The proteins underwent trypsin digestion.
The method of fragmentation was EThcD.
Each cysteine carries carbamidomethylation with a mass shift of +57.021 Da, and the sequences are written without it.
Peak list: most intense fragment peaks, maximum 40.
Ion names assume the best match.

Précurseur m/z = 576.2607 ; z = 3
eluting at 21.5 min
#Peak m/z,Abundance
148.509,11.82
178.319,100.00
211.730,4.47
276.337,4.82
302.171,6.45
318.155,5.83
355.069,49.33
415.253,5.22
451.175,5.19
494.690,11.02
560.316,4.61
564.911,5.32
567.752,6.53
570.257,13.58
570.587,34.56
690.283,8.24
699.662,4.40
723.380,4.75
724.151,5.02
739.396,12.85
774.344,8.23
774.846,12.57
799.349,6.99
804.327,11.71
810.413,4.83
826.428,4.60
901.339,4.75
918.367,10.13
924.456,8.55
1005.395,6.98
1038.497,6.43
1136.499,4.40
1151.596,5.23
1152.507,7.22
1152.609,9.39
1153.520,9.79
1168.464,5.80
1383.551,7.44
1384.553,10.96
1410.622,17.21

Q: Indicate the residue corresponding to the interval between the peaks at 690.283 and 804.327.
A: The distance between the peaks is 114.044, which fits the residue mass of asparagine (N), 114.043.

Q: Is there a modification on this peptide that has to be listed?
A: No modifications to list.

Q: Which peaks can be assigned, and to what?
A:
739.396 → y6+
826.428 → y7+
560.316 → z5+
723.380 → z6+
810.413 → z7+
924.456 → z8+
1038.497 → z9+
1153.520 → z10+
1410.622 → z12+
774.344 → z13++
901.339 → b7+
451.175 → b7++
494.690 → b8++
318.155 → c2+
690.283 → c5+
804.327 → c6+
918.367 → c7+
1005.395 → c8+
1168.464 → c9+
1383.551 → c11+
799.349 → c13++
1152.507 → y10-NH3+
570.257 → precursor-H2O+++
570.587 → precursor-NH3+++
774.846 → z13++ M+1
1384.553 → c11+ M+1

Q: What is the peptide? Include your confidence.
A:
1. YHEQDNNSYSQLTK, near certain

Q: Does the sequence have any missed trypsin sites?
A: No.

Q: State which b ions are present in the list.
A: b7 and b8.

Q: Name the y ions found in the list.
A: y6 and y7.